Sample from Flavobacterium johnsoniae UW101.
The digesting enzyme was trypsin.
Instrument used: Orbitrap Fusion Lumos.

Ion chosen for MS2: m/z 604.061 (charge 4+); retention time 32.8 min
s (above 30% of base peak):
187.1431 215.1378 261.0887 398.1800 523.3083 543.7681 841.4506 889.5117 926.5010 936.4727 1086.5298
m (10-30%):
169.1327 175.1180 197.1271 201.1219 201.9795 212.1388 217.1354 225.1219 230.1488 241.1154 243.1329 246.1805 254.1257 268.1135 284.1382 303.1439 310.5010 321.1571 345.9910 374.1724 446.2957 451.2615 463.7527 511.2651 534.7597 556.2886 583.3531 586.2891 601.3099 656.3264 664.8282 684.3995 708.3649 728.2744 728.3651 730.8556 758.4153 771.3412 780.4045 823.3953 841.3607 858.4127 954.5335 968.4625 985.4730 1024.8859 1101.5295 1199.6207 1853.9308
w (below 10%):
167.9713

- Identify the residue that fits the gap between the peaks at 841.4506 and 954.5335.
  Gap of 113.0829 observed, consistent with residue mass 113.0841 for leucine or isoleucine (L/I).

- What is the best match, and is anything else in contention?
  ITTKPWNIMEIC(cam)GGQTHSLVK (prob. 99%)

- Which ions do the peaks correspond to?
  187.1431 = a2, 197.1271 = b2-H2O, 201.1219 = int SL, 212.1388 = int TK-H2O, 215.1378 = b2, 225.1219 = int EI-H2O, 230.1488 = int TK, 243.1329 = int EI, 246.1805 = y2, 261.0887 = int ME, 284.1382 = int PW, 374.1724 = int IME, 398.1800 = int PWN, 446.2957 = y4, 463.7527 = y9++, 511.2651 = int PWNI, 534.7597 = y10-H2O++, 543.7681 = y10++, 583.3531 = y5, 664.8282 = y12++, 684.3995 = y6, 771.3412 = int PWNIME, 841.4506 = b7, 926.5010 = y9, 954.5335 = b8, 985.4730 = y17++, 1086.5298 = y10, 1199.6207 = y11

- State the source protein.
  Hydrogenase expression/formation protein HypD (Fjoh_3912, A5FCZ4), residues 23 to 43.

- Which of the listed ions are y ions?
  y2, y4, y5, y6, y9, y10, y11, y12 and y17.

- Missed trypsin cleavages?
  Count: 0.

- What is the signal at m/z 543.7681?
  The peak at m/z 543.7681 belongs to y10++, i.e. the last 10 residues (CGGQTHSLVK), charge 2+.